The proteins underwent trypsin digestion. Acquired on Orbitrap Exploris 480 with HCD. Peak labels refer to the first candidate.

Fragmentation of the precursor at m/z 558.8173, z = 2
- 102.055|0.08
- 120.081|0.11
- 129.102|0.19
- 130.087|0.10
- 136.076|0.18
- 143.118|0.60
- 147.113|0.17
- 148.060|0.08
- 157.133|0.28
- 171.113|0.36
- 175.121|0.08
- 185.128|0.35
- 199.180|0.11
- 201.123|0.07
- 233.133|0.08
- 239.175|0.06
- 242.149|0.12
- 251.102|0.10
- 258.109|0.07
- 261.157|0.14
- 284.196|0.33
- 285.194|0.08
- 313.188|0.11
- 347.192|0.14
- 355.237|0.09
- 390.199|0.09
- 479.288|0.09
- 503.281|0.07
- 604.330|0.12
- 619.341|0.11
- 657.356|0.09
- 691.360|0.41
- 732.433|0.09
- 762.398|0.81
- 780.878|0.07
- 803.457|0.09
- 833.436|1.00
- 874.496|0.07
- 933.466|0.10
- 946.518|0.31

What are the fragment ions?
102.06: imm. E; 129.10: y1-H2O; 130.09: y1-NH3; 143.12: a2; 147.11: y1; 157.13: IA-CO internal; 171.11: b2; 185.13: IA internal; 261.16: y3; 284.20: b3; 355.24: b4; 390.20: y4; 503.28: y5; 604.33: y6; 691.36: y7; 762.40: y8; 833.44: y9; 946.52: y10

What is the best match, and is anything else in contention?
1) GIIAASTLEGGK - 99%